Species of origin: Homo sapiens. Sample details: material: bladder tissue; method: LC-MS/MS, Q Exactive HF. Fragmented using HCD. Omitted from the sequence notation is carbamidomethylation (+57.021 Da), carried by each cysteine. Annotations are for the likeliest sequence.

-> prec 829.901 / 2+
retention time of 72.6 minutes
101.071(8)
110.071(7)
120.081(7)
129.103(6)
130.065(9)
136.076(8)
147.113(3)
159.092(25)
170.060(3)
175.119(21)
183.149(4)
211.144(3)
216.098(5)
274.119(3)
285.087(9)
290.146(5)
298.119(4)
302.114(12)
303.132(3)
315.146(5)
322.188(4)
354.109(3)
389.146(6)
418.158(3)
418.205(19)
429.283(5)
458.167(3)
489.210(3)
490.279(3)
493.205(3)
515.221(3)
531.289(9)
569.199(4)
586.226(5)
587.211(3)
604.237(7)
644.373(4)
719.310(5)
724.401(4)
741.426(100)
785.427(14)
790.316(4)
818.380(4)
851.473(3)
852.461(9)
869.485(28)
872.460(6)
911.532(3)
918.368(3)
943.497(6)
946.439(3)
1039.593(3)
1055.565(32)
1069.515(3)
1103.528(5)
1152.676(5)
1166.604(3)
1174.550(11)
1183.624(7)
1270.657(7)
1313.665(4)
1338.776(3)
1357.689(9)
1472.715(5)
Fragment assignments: Q immonium at 101.07, W immonium at 159.09, y(1) at 175.12, PL-CO internal at 183.15, PL internal at 211.14, SQ internal at 216.10, a(2) at 274.12, y(2) at 290.15, b(2) at 302.11, SSQ internal at 303.13, QW internal at 315.15, b(3) at 389.15, DSSQ internal at 418.16, y(3) at 418.21, b(4)-H2O at 458.17, SSQW internal at 489.21, y(4) at 531.29, b(5)-H2O at 586.23, b(5)-NH3 at 587.21, b(5) at 604.24, y(5) at 644.37, y(6)-NH3 at 724.40, y(6) at 741.43, b(6) at 790.32, y(7)-H2O at 851.47, y(7)-NH3 at 852.46, y(7) at 869.49, b(7) at 918.37, y(8) at 1055.57, y(9)-NH3 at 1166.60, y(9) at 1183.62, y(10) at 1270.66, y(11) at 1357.69, y(12) at 1472.72
Rank 1: WDSSQWQPLIQDR
Match confidence: 99%
Mods: none | Formula: C74H107N21O23 | Calculated mass: 1657.7849 Da | Bonds covered: 12 of 12 | Protein's organism: Homo sapiens